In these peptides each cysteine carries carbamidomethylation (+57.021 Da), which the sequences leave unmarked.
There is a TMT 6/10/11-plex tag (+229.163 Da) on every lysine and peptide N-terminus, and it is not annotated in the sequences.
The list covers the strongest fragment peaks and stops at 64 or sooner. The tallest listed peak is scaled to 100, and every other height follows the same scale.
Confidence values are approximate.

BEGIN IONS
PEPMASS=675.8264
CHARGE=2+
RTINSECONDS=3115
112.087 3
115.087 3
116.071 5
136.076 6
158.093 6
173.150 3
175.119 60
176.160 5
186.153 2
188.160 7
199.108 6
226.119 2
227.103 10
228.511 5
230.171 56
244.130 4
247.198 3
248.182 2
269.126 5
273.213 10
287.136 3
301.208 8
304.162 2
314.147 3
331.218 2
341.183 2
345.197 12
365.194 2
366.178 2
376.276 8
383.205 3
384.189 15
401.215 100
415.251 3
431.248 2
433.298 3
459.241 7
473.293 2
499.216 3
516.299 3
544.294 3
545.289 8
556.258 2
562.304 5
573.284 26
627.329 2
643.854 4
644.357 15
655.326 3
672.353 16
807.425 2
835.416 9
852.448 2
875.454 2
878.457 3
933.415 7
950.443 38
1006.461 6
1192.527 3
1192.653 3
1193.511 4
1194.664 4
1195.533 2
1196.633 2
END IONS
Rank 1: DNNVYDPER (99%)
Mods: only the fixed ones; Theoretical neutral mass: 1349.6414 Da; Matched intensity: 76%; Protein's organism: Saccharomyces cerevisiae
Matched peaks:
112.087: immonium R-NH3
136.076: immonium Y
158.093: y1-NH3+
175.119: y1+
199.108: internal PE-CO
227.103: internal PE
230.171: whole tag
287.136: y2-NH3+
304.162: y2+
345.197: b1+
383.205: y3-H2O+
384.189: y3-NH3+
401.215: y3+
431.248: a2+
459.241: b2+
499.216: y4-NH3+
545.289: a3+
556.258: b3-NH3+
573.284: b3+
644.357: a4+
655.326: b4-NH3+
672.353: b4+
807.425: a5+
835.416: b5+
933.415: b6-NH3+
950.443: b6+
1006.461: y8+

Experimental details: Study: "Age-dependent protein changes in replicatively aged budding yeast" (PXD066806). Sample organism: Saccharomyces cerevisiae. The sample was digested using trypsin. Mass spectrometer: Q Exactive.